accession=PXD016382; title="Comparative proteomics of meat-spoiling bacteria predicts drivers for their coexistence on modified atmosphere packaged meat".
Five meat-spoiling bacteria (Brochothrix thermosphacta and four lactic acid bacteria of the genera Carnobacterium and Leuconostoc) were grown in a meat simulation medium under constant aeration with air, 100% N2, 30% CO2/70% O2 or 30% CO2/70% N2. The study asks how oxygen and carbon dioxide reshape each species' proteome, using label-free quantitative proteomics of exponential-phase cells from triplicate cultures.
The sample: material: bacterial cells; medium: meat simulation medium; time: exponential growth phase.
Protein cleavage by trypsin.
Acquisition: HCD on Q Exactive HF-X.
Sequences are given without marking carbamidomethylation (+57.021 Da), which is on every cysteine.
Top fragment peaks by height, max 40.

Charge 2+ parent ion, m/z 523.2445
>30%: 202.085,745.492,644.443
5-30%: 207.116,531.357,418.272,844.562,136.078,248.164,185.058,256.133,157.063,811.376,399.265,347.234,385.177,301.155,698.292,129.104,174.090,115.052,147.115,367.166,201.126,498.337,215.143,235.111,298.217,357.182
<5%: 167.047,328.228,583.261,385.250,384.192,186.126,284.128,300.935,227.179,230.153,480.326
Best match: AYLDFCEK (confidence 90%)
Calculated monoisotopic mass: 1044.4586 Da
Error: +15.1 ppm
Matched intensity: 16%
Backbone bonds with an ion: 4 of 7
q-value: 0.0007
Neutral mass: 1044.474 Da
Residues whose order the peaks leave open: A1-Y2, F5-E7
Fragment assignments: 129.104 is y1-18, 136.078 is immonium Y, 147.115 is y1, 207.116 is a2, 235.111 is b2, 583.261 is y4, 698.292 is y5, 811.376 is y6
Probable co-eluting peptide: SNVTLIAVTK, charge 2, m/z 523.33; its peaks: 202.085 is b2, 248.164 is y2, 301.155 is b3, 347.234 is y3, 418.272 is y4, 531.357 is y5, 644.443 is y6, 745.492 is y7, 844.562 is y8